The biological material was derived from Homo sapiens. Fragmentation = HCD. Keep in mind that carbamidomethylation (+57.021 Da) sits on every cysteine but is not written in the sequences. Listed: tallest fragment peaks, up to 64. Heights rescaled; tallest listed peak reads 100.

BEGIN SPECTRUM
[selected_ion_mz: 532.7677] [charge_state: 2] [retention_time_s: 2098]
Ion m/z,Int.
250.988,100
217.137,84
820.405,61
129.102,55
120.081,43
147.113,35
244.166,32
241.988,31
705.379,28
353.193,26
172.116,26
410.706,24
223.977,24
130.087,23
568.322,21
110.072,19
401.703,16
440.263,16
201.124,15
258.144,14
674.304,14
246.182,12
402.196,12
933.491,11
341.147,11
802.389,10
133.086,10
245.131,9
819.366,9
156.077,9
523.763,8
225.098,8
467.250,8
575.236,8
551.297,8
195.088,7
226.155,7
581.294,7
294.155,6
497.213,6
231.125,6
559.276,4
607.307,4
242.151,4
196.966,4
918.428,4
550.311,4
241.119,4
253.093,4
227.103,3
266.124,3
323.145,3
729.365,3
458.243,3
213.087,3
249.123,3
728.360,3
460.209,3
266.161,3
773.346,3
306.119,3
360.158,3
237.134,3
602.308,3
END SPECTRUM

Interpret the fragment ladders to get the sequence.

Precursor m/z 532.7677, charge 2+, neutral mass 1063.521 Da.

y series, C-terminal end first, starting from the mass of water plus a proton (19.018):
y1 147.113: +128.095 = K
y2 246.182: +99.069 = V
y4 440.263: +194.081 = possibly G + H (order not shown)
y5 568.322: +128.059 = Q
y6 705.379: +137.057 = H
y7 820.405: +115.026 = a mass that would fit D
y8 933.491: +113.086 = L/I
Delta mass, final y ion to intact peptide (MH+): 131.04 = M

In the b series, reading runs from the N-terminus and begins at a proton (1.007):
b2 245.131: +244.124 = possibly F + P, or L/I + M (order not shown)
b3 360.158: +115.027 = a mass that would fit D
b4 497.213: +137.055 = H
b? 819.366: +322.153 = a gap of unknown composition
b? 918.428: +99.062 = V
End of the b ladder to MH+ - H2O: 128.09 = K

Combined: ML<115.027>HQ<194.081>VK. These steps give only the mass of each gap. L is written for L/I.

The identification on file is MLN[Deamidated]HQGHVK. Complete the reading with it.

Gap 115.027 -> N[Deamidated] (115.027)
Gap 194.081 -> GH (194.080)
The whole peptide comes to 1063.523 Da, against 1063.521 measured.

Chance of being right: 99%
Peak assignments: 147.113 -> y(1) | 246.182 -> y(2) | 440.263 -> y(4) | 568.322 -> y(5) | 705.379 -> y(6) | 353.193 -> y(6)++ | 820.405 -> y(7) | 410.706 -> y(7)++ | 933.491 -> y(8) | 467.250 -> y(8)++ | 245.131 -> b(2) | 360.158 -> b(3) | 497.213 -> b(4) | 819.366 -> b(7) | 918.428 -> b(8) | 129.102 -> y(1)-H2O | 130.087 -> y(1)-NH3 | 551.297 -> y(5)-NH3 | 402.196 -> y(7)-NH3++ | 217.137 -> a(2) | 523.763 -> precursor-H2O++ | 195.088 -> internal-GH | 225.098 -> internal-N[Deamidated]H-CO | 237.134 -> internal-HV | 253.093 -> internal-N[Deamidated]H | 266.124 -> internal-HQ | 294.155 -> internal-GHV | 323.145 -> internal-HQG | 460.209 -> internal-HQGH | 110.072 -> immonium H